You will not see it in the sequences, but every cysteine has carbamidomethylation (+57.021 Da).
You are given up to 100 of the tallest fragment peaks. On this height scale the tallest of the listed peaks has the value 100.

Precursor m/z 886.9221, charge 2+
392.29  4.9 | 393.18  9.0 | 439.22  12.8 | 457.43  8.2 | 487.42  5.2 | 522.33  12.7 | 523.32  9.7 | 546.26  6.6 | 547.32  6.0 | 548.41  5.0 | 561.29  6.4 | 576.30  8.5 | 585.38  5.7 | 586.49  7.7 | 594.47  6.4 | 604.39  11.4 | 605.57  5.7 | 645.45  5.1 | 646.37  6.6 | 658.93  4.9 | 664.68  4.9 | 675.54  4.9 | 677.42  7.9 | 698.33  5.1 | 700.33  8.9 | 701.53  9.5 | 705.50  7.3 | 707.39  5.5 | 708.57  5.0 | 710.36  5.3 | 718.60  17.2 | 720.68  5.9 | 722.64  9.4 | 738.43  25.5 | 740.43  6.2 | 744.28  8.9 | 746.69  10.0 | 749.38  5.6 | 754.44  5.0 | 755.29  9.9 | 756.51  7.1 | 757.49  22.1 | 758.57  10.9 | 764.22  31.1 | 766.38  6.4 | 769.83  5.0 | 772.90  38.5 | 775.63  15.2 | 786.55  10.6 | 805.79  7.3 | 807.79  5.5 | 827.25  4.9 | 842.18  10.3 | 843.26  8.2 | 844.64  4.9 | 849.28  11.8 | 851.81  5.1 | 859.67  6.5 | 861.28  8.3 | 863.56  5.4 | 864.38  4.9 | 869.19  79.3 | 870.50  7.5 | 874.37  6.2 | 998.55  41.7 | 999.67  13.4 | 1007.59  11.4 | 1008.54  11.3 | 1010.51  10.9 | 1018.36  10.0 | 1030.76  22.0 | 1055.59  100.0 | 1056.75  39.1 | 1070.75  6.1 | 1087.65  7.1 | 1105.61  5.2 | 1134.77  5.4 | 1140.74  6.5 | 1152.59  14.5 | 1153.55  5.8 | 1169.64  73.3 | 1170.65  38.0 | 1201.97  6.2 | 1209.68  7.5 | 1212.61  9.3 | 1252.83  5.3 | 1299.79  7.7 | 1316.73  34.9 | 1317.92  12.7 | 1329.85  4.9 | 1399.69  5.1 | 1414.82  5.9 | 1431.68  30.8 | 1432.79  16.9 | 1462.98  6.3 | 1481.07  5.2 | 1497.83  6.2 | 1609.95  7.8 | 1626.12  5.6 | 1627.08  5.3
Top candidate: EVLDFNGPYSEFVEK, very high
Modified residues: none
Theoretical neutral mass: 1771.8305 Da
Precursor error: -0.5 ppm
Backbone bonds with an ion: 9 of 14
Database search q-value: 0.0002
Source protein: Probable ATP-binding protein YbiT (MXAN_4586, Q1D3L9)
Protein positions: 509-523
Species: Myxococcus xanthus
Measured neutral mass: 1771.830 Da
Peak labels:
- 522.33: y4
- 738.43: y6 +SE
- 998.55: y8 +PY
- 1055.59: y9 +G
- 1169.64: y10 +N
- 585.38: y10++
- 1316.73: y11 +F
- 658.93: y11++
- 1431.68: y12 +D
- 772.90: y13++ +L
- 457.43: b4
- 604.39: b5 +F
- 718.60: b6 +N
- 1497.83: b13
- 1152.59: y10-NH3
- 439.22: b4-H2O
- 586.49: b5-H2O
- 700.33: b6-H2O
- 701.53: b6-NH3
- 757.49: b7-H2O
- 1105.61: b10-NH3
- 1007.59: a9
- 576.30: a5 or y10-H2O++
- 605.57: b5 M+1
- 758.57: b7-H2O M+1
- 999.67: y8 M+1
- 1056.75: y9 M+1
- 1153.55: y10-NH3 M+1
- 1170.65: y10 M+1
- 1317.92: y11 M+1
- 1432.79: y12 M+1

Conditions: Origin (species): Myxococcus xanthus DK 1622. Recorded for this sample: strain: DK1622; material: colony cells from interaction zone; medium: CTT agar (1.5%); pairing: wild type with wild type (non-boundary); genotype: wild type. Digested with trypsin. Measured on LTQ Orbitrap Velos (CID). Low-resolution MS/MS; allow 0.5 m/z on fragment masses.